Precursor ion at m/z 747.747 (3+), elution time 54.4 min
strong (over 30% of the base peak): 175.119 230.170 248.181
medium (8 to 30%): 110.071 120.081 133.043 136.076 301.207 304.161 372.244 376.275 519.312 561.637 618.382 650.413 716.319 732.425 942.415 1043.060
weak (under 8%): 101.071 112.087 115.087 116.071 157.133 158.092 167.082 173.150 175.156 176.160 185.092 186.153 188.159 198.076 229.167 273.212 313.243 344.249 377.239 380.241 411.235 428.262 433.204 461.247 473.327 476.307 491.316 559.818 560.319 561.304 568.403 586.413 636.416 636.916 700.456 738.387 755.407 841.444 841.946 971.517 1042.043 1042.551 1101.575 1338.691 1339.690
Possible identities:
1) (+229.16)-AAFVNPLK(+229.16)PEGPEEER: 0.99
Mods: a TMT 6/10/11-plex tag on the N-terminus and a TMT 6/10/11-plex tag on K8
Chemical formula: C95[13C]8H163N23[15N]2O30
Calculated monoisotopic mass: 2240.2207 Da
Matched intensity: 53%
Bond coverage: 10 of 15
Source protein: Acyl-CoA thioesterase 9, tandem duplicate 1 (ACOT9, A0A669B2K5)
Location: 226-241
Species: Oreochromis niloticus
Stretches of unproven order: P6-K8, P9-E10, G11-E13
Identified fragments: {"y1": 175.119, "y2": 304.161, "y3": 433.204, "y6": 716.319, "y8": 942.415, "y11++": 755.407, "b1": 301.207, "b2": 372.244, "b3": 519.312, "b4": 618.382, "b5": 732.425, "b8++": 650.413, "y1-NH3": 158.092, "a1": 273.212, "a2": 344.249, "a3": 491.316, "int PLK(+229.16)": 568.403, "immonium R-NH3": 112.087, "immonium F": 120.081, "whole tag": 230.170}

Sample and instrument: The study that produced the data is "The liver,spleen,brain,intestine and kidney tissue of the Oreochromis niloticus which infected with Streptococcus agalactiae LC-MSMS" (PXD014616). Sample: Oreochromis niloticus niloticus. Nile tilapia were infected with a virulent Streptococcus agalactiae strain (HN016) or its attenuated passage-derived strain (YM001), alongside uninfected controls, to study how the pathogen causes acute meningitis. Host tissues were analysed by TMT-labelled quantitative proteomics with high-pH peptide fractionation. Sample details: fraction: 10. Protein digestion was performed with trypsin. Recorded with HCD fragmentation (instrument: Q Exactive).